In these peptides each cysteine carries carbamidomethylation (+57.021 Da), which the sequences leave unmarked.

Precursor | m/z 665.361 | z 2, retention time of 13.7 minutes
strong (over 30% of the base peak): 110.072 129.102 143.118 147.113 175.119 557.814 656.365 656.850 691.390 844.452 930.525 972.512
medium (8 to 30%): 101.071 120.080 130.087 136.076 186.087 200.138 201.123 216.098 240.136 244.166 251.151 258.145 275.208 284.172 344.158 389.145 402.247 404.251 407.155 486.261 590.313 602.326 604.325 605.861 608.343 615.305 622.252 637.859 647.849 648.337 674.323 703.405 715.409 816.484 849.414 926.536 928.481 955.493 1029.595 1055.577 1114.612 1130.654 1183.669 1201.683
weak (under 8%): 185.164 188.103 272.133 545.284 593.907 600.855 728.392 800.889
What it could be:
#1 NTK(me)QEIAEINR [90%]
PTMs: methylation on K3
Elemental formula: C55H96N18O20
Theoretical neutral mass: 1328.7048 Da
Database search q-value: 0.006
Residues the ladder does not order: A7-E8, I9-N10
Marked peaks:
656.85	precursor-NH3 2+
972.51	y8
557.81	y9 2+
844.45	y7
175.12	y1
715.41	y6
602.33	y5
216.10	b2
608.34	y10 2+
615.31	b5
955.49	y8-NH3
928.48	b8
402.25	y3
1114.61	y9
101.07	imm(Q)
188.10	a2
728.39	b6
272.13	y2-NH3

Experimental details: The biological source of the sample is Homo sapiens. Conditions of this sample: material: sperm; extract: acid-extracted protamines, gel bands of protamine 1 and 2. Proteolytic enzyme: trypsin. Instrument = Orbitrap Fusion Lumos.